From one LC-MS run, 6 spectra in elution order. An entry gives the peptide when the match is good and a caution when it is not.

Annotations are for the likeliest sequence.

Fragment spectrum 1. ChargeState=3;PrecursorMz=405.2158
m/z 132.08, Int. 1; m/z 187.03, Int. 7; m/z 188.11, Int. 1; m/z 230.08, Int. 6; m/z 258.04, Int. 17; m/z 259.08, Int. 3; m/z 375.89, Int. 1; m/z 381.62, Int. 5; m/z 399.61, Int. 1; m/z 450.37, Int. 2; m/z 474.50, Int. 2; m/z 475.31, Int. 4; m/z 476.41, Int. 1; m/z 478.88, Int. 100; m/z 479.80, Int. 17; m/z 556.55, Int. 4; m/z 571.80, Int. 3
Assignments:
* 450.37 = y8++
* 478.88 = y9++
* 571.80 = y10++
* 381.62 = y10+++
* 258.04 = b2
* 230.08 = a2
ID: AWGGKPENVQK (prob. 0.90)
Elemental formula: C54H84N16O16
Matched intensity: 76%
Neutral mass: 1212.626 Da

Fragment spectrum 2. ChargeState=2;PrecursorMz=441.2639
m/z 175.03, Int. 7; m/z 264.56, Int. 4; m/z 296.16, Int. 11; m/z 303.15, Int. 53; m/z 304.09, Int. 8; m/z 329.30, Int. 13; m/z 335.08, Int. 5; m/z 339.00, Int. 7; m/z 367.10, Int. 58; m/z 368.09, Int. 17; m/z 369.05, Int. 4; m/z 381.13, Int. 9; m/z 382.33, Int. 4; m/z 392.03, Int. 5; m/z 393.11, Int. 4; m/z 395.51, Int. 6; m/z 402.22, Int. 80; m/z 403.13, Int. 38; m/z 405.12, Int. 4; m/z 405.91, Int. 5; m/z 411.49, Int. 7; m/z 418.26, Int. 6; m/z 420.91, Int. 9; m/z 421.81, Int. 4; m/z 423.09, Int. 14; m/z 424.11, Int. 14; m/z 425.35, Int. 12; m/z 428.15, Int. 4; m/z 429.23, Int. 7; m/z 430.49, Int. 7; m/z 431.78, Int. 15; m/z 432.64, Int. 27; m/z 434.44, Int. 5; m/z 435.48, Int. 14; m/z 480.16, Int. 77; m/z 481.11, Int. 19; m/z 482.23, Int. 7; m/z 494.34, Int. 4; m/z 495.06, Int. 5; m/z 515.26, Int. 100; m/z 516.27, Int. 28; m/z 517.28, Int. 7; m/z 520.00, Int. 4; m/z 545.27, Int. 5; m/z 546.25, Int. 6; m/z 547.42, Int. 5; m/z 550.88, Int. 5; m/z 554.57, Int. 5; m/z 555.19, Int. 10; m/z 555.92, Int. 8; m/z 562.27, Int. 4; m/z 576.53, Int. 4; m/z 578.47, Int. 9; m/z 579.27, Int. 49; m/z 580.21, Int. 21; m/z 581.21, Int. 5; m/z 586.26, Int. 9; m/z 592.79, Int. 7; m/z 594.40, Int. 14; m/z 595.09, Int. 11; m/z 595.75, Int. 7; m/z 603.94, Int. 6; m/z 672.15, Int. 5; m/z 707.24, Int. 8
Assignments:
* 175.03 = y1
* 303.15 = y2
* 402.22 = y3
* 515.26 = y4
* 586.26 = y5
* 329.30 = y6++
* 296.16 = b3
* 367.10 = b4
* 480.16 = b5
* 579.27 = b6
* 707.24 = b7
* 562.27 = b6-NH3
* 368.09 = b4 M+1
* 481.11 = b5 M+1
* 516.27 = y4 M+1
* 580.21 = b6 M+1
ID: (pyro)-QIAALVQR (prob. 0.99)
Elemental formula: C39H68N12O11
Matched intensity: 59%
Neutral mass: 880.513 Da

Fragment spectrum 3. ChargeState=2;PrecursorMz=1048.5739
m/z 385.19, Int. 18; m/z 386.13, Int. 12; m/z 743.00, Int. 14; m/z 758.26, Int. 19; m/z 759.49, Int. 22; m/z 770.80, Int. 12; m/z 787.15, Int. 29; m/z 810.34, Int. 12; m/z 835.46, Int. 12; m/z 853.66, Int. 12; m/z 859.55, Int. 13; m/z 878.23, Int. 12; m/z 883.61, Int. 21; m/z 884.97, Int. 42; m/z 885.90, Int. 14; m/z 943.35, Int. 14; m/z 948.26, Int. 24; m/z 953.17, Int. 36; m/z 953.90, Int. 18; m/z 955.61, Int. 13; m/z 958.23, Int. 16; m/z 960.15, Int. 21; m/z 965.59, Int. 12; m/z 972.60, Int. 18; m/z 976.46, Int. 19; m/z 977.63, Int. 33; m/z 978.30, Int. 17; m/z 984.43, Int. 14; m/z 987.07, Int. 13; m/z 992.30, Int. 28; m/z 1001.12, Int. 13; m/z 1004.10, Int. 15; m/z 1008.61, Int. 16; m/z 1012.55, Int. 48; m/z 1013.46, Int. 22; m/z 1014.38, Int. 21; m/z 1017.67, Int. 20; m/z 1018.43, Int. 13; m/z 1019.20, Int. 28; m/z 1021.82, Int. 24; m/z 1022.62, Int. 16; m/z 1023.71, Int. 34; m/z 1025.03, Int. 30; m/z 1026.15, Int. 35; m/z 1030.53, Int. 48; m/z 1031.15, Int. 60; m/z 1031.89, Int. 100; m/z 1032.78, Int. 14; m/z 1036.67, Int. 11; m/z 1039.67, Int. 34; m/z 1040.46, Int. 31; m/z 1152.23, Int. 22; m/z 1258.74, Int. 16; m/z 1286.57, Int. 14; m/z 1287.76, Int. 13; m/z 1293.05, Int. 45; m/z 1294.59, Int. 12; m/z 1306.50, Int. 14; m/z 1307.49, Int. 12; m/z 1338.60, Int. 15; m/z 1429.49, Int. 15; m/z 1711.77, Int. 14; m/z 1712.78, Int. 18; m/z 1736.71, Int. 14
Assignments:
* 810.34 = y7
* 1023.71 = y9
* 1338.60 = y12
* 1711.77 = y15
* 992.30 = y17++
* 385.19 = b3
* 758.26 = b6
* 859.55 = b7
* 1286.57 = b11
* 787.15 = b14++
* 943.35 = b8-NH3
* 1258.74 = a11
* 1039.67 = precursor-H2O++
* 1287.76 = b11 M+1
* 1712.78 = y15 M+1
ID: LRDPYITTLNVSQAYTLK (prob. 0.90)
Elemental formula: C95H154N24O29
Matched intensity: 20%
Neutral mass: 2095.133 Da

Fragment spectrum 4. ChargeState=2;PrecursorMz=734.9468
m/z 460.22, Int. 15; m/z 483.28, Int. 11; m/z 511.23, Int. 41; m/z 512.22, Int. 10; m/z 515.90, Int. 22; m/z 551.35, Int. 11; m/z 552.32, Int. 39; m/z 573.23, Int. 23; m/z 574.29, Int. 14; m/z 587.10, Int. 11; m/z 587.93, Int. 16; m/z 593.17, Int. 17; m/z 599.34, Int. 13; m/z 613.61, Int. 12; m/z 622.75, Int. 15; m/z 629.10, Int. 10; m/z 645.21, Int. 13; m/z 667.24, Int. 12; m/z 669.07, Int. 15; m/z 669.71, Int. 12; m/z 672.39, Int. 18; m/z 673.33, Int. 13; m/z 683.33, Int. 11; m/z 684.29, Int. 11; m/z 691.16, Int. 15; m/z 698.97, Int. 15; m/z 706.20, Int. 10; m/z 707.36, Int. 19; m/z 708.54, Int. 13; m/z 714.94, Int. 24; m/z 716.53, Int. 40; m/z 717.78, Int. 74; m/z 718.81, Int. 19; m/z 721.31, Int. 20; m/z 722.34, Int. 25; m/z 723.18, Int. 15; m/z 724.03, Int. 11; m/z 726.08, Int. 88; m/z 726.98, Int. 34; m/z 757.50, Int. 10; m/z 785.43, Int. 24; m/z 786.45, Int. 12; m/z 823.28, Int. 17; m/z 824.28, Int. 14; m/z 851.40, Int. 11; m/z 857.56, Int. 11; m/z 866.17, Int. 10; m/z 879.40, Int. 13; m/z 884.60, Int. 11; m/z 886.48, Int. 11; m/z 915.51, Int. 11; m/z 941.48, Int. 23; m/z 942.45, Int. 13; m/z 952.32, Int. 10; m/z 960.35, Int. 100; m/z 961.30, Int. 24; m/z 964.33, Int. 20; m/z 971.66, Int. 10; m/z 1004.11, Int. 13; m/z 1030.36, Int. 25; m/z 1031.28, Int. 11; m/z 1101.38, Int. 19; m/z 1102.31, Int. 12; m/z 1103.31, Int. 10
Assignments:
* 460.22 = y4
* 573.23 = y5
* 672.39 = y6
* 785.43 = y7
* 884.60 = y8
* 941.48 = y9
* 684.29 = b7
* 511.23 = b5-NH3
* 667.24 = b7-NH3
* 879.40 = b9-NH3
* 726.08 = precursor-H2O++
* 512.22 = b5-NH3 M+1
* 786.45 = y7 M+1
* 942.45 = y9 M+1
ID: QLASQGVLVILTAR (prob. 0.90)
Elemental formula: C65H117N19O19
Matched intensity: 25%
Neutral mass: 1467.879 Da

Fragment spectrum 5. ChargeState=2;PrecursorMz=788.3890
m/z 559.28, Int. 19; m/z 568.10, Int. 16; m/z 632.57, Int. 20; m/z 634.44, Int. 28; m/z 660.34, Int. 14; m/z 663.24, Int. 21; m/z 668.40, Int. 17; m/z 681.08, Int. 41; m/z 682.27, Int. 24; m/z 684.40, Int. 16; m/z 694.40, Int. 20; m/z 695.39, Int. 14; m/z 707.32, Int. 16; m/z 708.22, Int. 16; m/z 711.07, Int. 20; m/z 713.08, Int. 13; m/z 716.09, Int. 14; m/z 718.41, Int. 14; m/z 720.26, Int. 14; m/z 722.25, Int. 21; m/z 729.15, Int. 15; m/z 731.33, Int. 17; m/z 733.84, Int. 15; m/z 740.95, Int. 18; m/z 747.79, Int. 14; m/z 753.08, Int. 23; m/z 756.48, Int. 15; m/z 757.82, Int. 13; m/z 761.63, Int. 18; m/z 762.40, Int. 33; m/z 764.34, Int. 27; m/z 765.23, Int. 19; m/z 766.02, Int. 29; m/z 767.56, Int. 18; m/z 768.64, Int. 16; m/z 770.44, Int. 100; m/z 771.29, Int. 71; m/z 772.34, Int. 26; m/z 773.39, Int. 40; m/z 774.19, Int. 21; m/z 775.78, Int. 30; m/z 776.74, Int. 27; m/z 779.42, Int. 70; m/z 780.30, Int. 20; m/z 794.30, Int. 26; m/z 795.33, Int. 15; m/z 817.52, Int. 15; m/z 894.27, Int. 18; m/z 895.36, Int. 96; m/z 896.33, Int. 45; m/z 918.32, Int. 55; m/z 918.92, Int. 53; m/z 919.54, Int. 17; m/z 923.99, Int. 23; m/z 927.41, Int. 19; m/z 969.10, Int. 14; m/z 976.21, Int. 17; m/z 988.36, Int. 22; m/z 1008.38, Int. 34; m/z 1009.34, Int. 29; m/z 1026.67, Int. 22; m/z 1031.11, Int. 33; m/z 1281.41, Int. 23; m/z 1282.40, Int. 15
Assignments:
* 707.32 = y6
* 794.30 = y7
* 895.36 = y8
* 1008.38 = y9
* 1281.41 = y12
* 568.10 = b5
* 681.08 = b6
* 663.24 = b6-H2O
* 779.42 = precursor-H2O++
* 795.33 = y7 M+1
* 896.33 = y8 M+1
* 1282.40 = y12 M+1
ID: FFSDALTSNFDALK (prob. 0.90)
Elemental formula: C73H106N16O23
Matched intensity: 25%
Neutral mass: 1574.763 Da

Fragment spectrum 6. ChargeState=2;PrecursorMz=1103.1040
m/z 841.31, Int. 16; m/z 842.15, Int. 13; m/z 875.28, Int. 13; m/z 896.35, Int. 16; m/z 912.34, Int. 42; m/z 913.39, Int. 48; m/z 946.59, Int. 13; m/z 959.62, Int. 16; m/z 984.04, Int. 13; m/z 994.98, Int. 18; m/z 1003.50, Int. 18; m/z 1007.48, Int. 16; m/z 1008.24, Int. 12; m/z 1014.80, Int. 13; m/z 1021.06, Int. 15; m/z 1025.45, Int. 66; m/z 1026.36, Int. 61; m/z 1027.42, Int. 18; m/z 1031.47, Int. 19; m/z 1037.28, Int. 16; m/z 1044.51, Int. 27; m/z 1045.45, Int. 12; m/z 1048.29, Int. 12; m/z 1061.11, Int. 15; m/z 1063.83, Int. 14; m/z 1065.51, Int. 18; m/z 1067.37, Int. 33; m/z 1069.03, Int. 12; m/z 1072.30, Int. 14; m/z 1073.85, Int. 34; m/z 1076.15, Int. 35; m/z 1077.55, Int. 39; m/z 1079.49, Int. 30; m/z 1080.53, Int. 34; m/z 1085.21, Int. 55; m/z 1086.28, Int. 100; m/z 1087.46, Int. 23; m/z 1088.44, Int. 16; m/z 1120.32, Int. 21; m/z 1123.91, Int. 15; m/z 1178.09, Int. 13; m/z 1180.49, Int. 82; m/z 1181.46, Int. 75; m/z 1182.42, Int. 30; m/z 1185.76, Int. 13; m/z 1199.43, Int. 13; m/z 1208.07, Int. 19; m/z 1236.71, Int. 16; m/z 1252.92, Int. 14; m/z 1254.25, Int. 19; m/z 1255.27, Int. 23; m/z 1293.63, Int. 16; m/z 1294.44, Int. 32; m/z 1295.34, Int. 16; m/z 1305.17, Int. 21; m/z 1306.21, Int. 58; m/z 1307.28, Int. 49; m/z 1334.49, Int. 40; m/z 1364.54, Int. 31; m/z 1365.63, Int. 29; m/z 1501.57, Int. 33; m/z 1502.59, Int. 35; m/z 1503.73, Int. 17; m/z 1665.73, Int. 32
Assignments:
* 1180.49 = y10
* 1293.63 = y11
* 1364.54 = y12
* 1501.57 = y13
* 841.31 = b7
* 912.34 = b8
* 1025.45 = b9
* 1007.48 = b9-H2O
* 1181.46 = y10 M+1
* 1365.63 = y12 M+1
* 1502.59 = y13 M+1
ID: NSLLLYHAIPIYESISMLK (prob. 0.60)
Neutral mass: 2204.193 Da

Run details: The protein sample was treated with trypsin for digestion. Which fragmentation method? CID. MS2 resolution: low (0.5 m/z tolerance).